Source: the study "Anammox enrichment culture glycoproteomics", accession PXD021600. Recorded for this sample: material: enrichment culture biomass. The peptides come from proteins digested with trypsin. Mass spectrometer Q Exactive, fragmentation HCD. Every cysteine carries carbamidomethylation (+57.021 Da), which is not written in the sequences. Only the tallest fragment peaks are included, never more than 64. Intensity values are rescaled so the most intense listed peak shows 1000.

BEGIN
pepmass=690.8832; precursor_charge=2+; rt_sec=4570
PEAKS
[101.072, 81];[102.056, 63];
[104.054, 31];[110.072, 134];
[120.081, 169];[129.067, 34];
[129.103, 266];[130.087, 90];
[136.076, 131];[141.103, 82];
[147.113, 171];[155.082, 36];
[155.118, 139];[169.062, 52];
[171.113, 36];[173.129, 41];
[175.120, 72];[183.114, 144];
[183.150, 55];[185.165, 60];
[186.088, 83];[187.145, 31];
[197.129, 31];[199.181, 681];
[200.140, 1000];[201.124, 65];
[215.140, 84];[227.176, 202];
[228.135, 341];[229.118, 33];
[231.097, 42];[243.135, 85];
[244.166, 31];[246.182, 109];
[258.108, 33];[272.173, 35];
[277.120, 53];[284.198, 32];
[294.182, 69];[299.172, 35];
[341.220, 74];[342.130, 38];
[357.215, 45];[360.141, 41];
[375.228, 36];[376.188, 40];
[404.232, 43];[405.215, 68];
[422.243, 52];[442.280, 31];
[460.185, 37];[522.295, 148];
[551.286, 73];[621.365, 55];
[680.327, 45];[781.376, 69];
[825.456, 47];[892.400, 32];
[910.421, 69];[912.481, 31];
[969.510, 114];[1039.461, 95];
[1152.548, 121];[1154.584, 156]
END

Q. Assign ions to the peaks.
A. 147.11 y1+ +K | 246.18 y2+ +V | 375.23 y3+ +E | 522.30 y4+ +F | 621.37 y5+ +V | 825.46 y7+ +GF | 912.48 y8+ +S | 969.51 y9+ +G | 1154.58 y11+ +GQ | 227.18 b2+ +II | 284.20 b3+ +G | 129.10 y1-H2O+ | 130.09 y1-NH3+ | 357.22 y3-H2O+ | 404.23 y7-H2O++ | 199.18 a2+ | 299.17 int IGQ | 376.19 int VFE | 101.07 immonium Q | 102.06 immonium E | 120.08 immonium F

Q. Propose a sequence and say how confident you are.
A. IIGQGSGFVFEVK
Confidence: 99%
Likely interfering peptide: NILEETEEQFK (2+, m/z 690.34): 228.14 b2+ | 294.18 y2+ | 341.22 b3+ | 422.24 y3+ | 551.29 y4+ | 680.33 y5+ | 781.38 y6+ | 910.42 y7+ | 1039.46 y8+ | 1152.55 y9+